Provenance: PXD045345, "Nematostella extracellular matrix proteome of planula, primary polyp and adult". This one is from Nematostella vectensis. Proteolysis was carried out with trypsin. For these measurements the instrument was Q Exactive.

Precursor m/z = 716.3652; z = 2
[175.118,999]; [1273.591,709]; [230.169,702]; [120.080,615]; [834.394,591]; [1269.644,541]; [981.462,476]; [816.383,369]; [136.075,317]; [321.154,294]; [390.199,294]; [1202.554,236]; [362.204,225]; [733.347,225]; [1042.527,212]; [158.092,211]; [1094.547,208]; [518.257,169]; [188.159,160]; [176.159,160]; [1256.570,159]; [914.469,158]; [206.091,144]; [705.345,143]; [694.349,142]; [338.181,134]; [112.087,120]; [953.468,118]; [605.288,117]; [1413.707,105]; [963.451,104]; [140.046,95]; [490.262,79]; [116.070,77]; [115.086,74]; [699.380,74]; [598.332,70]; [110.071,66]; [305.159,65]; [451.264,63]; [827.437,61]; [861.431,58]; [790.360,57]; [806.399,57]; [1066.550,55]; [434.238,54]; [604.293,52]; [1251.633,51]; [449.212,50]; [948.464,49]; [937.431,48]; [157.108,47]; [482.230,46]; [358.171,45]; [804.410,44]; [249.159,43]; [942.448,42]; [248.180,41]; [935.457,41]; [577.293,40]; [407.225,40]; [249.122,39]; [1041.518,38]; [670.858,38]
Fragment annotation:
- y1 +R, 175.118
- y2 +Y, 338.181
- y3 +I, 451.264
- y4 +F, 598.332
- y5 +T, 699.380
- y6 +Q, 827.437
- y7 +S, 914.469
- y8 +Q, 1042.527
- b1 +[TMT6plex]-C[Carbamidomethyl], 390.199
- b2 +Q, 518.257
- b3 +S, 605.288
- b4 +Q, 733.347
- b5 +T, 834.394
- b6 +F, 981.462
- b7 +I, 1094.547
- y1-H2O, 157.108
- y1-NH3, 158.092
- y2-NH3, 321.154
- y3-NH3, 434.238
- b5-H2O, 816.383
- b6-H2O, 963.451
- a1, 362.204
- a2, 490.262
- a3, 577.293
- a5, 806.399
- a6, 953.468
- a7, 1066.550
- TF internal, 249.122
- Imm-R-NH3, 112.087
- Imm-F, 120.080
- Imm-Y, 136.075
- intact tag, 230.169
Shortlist: {"[TMT6plex]-C[Carbamidomethyl]QSQTFIYR": "99%"}
Bonds covered: 8 of 8
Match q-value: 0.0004
Protein: Kazal-like domain-containing protein (NEMVEDRAFT_v1g107530, A7S7E2)
Residues: 35-43
Precursor neutral mass: 1430.716 Da